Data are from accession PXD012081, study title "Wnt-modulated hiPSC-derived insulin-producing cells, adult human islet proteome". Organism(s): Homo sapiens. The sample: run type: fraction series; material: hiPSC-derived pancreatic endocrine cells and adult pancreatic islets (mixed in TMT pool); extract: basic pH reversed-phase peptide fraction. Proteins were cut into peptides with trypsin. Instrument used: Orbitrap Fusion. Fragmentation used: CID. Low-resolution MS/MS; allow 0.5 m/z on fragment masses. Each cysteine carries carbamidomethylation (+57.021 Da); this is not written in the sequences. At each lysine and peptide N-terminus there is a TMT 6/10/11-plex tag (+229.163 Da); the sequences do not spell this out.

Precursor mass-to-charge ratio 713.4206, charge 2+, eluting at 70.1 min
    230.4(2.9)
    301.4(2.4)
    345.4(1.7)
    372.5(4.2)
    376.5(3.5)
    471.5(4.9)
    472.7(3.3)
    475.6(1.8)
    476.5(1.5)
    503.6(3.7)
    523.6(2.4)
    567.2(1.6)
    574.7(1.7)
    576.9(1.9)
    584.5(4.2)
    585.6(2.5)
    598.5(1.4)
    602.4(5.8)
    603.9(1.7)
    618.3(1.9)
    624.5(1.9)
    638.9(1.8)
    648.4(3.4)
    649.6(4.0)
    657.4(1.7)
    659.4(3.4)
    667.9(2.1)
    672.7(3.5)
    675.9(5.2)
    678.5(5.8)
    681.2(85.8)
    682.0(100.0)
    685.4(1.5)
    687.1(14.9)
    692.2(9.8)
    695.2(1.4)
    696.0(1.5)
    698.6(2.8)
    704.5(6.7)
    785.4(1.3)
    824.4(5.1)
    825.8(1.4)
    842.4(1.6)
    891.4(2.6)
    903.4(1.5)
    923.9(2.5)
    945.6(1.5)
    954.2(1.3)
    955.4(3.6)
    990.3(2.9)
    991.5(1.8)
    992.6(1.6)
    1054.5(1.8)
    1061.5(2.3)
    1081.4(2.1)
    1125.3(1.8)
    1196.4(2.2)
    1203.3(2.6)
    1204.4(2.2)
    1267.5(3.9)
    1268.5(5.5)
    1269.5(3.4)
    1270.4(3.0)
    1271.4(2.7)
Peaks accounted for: 376.5 [y1], 523.6 [y2], 584.5 [b4-H2O], 602.4 [b4], 704.5 [prec-H2O++], 923.9 [y6]
Best match: DGTVISTFK [more likely than not, 80%] / DVMRATFK [less likely, 10%]
Neutral mass: 1424.827 Da